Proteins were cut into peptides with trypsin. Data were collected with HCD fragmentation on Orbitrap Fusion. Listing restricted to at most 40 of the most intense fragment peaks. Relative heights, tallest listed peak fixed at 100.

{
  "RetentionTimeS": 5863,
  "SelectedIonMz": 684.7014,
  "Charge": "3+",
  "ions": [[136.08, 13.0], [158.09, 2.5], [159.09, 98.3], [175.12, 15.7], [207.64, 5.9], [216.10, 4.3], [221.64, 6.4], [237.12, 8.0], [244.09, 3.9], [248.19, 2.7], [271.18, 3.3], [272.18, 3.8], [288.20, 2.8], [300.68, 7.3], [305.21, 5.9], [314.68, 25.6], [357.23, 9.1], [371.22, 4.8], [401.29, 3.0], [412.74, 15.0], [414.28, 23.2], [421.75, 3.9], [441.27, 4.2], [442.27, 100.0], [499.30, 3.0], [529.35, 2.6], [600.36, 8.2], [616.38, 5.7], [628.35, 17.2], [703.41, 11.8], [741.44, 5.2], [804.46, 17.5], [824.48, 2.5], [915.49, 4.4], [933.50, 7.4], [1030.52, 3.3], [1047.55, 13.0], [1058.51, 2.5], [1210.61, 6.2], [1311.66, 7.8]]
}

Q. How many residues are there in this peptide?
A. The peptide is 14 residues long.

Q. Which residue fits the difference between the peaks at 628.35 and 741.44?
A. The distance between the peaks is 113.09, which fits the residue mass of leucine or isoleucine (L/I), 113.08.

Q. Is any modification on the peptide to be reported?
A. Reportable modification: yes; a TMTpro tag on the N-terminus.

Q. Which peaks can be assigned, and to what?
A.
  136.08 imm(Y)
  158.09 y1-NH3
  159.09 imm(W)
  175.12 y1
  216.10 int. SQ
  221.64 b1^2
  244.09 int. NE
  271.18 y2-NH3
  288.20 y2
  305.21 intact tag
  314.68 b2^2
  371.22 b3^2
  401.29 y3
  412.74 b4-H2O^2
  414.28 a1
  421.75 b4^2
  442.27 b1
  529.35 y4
  600.36 a2
  616.38 y5
  628.35 b2
  703.41 y6
  741.44 b3
  804.46 y7
  824.48 b4-H2O
  915.49 y8-H2O
  933.50 y8
  1030.52 y9-NH3
  1047.55 y9
  1210.61 y10
  1311.66 y11

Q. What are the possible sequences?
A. (tmtpro)-HWITYNETSSQLLR
Confidence: 99%

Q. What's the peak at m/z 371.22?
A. That's b3^2 at m/z 371.22, in other words the first 3 residues (HWI), charge 2+.